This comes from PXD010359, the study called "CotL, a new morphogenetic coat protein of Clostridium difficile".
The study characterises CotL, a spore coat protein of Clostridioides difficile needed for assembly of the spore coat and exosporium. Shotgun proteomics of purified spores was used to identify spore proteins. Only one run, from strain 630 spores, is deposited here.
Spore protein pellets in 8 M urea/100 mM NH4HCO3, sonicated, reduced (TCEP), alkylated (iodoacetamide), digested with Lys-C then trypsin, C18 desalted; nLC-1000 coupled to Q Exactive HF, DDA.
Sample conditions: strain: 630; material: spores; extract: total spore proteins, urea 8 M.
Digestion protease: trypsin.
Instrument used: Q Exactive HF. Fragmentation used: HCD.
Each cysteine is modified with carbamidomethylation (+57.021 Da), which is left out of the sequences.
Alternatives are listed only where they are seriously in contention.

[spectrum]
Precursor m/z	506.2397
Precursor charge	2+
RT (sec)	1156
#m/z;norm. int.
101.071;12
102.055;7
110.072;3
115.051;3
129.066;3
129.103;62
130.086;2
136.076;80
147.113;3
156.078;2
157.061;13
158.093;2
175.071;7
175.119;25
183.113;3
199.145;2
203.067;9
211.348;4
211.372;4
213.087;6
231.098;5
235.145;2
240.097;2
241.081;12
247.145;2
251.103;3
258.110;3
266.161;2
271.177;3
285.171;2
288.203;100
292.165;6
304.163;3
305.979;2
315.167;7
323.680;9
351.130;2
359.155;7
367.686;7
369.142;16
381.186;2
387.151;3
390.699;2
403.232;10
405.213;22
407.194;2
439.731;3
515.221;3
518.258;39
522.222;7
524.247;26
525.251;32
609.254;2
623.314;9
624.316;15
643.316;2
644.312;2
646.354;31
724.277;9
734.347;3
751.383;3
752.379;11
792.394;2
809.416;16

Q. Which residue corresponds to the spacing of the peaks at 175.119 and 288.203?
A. The gap comes to 113.084. The residue that fits is leucine or isoleucine (L/I), residue mass 113.084.

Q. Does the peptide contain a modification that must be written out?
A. No, none.

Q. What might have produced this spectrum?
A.
#1 SDYKDDLR (0.99)

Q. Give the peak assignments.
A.
imm(Y): 136.076
y1-NH3: 158.093
a2: 175.071
y1: 175.119
b2: 203.067
y2-NH3: 271.177
y2: 288.203
internal YK: 292.165
y5-NH3^2+: 315.167
y5^2+: 323.680
internal KDD: 359.155
y3: 403.232
y6^2+: 405.213
internal DYK: 407.194
y4: 518.258
internal DYKD: 522.222
b5: 609.254
y5: 646.354
b6: 724.277
y6-NH3: 792.394
y6: 809.416